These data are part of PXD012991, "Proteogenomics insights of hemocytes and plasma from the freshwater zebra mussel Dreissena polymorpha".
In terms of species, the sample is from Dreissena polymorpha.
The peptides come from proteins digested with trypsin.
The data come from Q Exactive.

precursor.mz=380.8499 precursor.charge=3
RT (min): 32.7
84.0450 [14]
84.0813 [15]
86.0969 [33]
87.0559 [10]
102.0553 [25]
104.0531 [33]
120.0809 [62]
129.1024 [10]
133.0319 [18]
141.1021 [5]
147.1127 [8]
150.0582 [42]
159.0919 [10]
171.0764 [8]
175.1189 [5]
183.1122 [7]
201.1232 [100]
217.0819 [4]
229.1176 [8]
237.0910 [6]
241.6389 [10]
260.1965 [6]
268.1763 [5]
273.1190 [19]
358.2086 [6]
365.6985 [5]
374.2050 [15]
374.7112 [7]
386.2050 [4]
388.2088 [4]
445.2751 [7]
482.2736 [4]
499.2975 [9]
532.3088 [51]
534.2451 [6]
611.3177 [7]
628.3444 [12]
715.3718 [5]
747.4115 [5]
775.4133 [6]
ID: KRVDEFESM (0.99)
Modified residues: none
Molecular formula: C48H77N13O17S
Monoisotopic mass: 1139.5281 Da
Precursor mass error: -0.2 ppm
Intensity explained: 42%
Protein's organism: Dreissena polymorpha
Neutral mass: 1139.528 Da
Annotation: {"Imm-E-H2O": 84.0450, "Imm-K-NH3": 84.0813, "Imm-E": 102.0553, "Imm-M": 104.0531, "Imm-F": 120.0809, "y1": 150.0582, "y2": 237.0910, "b4-NH3^2": 241.6389, "b2-NH3": 268.1763, "b6^2": 388.2088, "b4-NH3": 482.2736, "b4": 499.2975, "b5-NH3": 611.3177, "b5": 628.3444, "a6": 747.4115, "b6": 775.4133}